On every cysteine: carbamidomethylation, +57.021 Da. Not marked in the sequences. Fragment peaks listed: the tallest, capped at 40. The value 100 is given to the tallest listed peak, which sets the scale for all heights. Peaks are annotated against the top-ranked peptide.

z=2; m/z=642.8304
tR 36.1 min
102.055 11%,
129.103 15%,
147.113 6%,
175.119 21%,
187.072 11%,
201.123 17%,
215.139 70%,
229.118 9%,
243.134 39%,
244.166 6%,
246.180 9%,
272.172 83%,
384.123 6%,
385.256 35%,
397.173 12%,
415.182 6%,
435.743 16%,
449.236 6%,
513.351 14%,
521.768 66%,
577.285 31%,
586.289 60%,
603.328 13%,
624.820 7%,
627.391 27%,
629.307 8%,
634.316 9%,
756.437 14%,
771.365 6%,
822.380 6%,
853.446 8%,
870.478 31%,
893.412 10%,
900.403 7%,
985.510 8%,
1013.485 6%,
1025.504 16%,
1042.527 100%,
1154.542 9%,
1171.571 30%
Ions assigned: 1042.527 -> y9 | 272.172 -> y2 | 215.139 -> a2 | 521.768 -> y9^2 | 586.289 -> y10^2 | 243.134 -> b2 | 385.256 -> y3 | 577.285 -> y10-H2O^2 | 870.478 -> y7 | 1171.571 -> y10 | 627.391 -> y5 | 175.119 -> y1 | 1025.504 -> y9-NH3 | 435.743 -> y7^2 | 513.351 -> y4 | 756.437 -> y6 | 397.173 -> b4-H2O | 102.055 -> imm. E | 187.072 -> internal EG | 1154.542 -> y10-NH3 | 634.316 -> p-NH3^2 | 985.510 -> y8 | 853.446 -> y7-NH3 | 900.403 -> b8 | 1013.485 -> b9 | 415.182 -> b4
Assignment: IEGDNENKLPR - near certain, 99%
Modifications: none; Formula: C53H89N17O20; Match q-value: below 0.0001; Source protein: RNA-binding protein FXR1 (Fxr1, Q61584); Location: 318-328; Order not fixed by the main ion series: none

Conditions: The sample analysed here came from Mus musculus. The sample: strain: Pkd1 flox/flox; Pax8rtTA; TetOCre; material: primary kidney cell culture; extract: anti-Anks3 immunoprecipitate, 75 kDa gel band. Proteolysis was carried out with trypsin. Mass spectrometer: Q Exactive Plus.